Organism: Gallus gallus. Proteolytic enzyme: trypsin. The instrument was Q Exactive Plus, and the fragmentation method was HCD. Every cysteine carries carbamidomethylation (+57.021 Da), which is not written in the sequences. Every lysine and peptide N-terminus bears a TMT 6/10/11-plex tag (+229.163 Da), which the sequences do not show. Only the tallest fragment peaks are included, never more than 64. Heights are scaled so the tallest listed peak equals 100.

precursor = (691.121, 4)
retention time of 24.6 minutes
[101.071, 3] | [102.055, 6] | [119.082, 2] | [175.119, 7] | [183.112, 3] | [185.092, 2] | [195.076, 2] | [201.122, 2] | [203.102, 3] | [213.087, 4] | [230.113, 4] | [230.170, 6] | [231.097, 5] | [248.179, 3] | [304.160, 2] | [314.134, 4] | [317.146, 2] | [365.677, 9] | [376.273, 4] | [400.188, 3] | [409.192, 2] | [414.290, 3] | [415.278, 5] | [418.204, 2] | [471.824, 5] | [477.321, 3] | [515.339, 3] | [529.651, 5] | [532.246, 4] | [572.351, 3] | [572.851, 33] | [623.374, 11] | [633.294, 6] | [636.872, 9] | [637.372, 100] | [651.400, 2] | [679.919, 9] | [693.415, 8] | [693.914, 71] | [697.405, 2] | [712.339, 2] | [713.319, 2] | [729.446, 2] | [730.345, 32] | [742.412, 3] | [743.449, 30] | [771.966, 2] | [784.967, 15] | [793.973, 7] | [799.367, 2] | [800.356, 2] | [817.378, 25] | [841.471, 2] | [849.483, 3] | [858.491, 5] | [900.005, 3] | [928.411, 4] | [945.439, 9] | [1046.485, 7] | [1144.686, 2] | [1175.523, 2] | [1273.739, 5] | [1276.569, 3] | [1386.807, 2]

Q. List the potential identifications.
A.
  IKEISDEIVTETQSPTNNER (99%)

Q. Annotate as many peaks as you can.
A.
- 175.12: y1
- 304.16: y2
- 418.20: y3
- 532.25: y4
- 633.29: y5
- 730.35: y6
- 365.68: y6^2+
- 817.38: y7
- 409.19: y7^2+
- 945.44: y8
- 1046.49: y9
- 1175.52: y10
- 1276.57: y11
- 415.28: b3^2+
- 471.82: b4^2+
- 515.34: b5^2+
- 1144.69: b6
- 572.85: b6^2+
- 1273.74: b7
- 637.37: b7^2+
- 693.91: b8^2+
- 743.45: b9^2+
- 793.97: b10^2+
- 858.49: b11^2+
- 712.34: y6-H2O
- 713.32: y6-NH3
- 799.37: y7-H2O
- 800.36: y7-NH3
- 928.41: y8-NH3
- 784.97: b10-H2O^2+
- 849.48: b11-H2O^2+
- 900.01: b12-H2O^2+
- 183.11: internal IS-H2O
- 185.09: internal SP
- 201.12: internal IS
- 203.10: internal TE-CO
- 213.09: internal TE-H2O
- 230.11: internal TQ
- 231.10: internal TE
- 317.15: internal TQS
- 101.07: imm Q
- 102.06: imm E
- 230.17: tag ion

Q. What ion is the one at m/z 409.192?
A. That peak, m/z 409.192, is y7^2+: the last 7 residues (SPTNNER), charge 2+.

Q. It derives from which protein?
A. Marker of proliferation Ki-67 (MKI67, A0A8V0XI12), residues 1802 to 1821.

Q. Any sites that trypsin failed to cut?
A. The enzyme failed to cut after K2, giving a count of 1.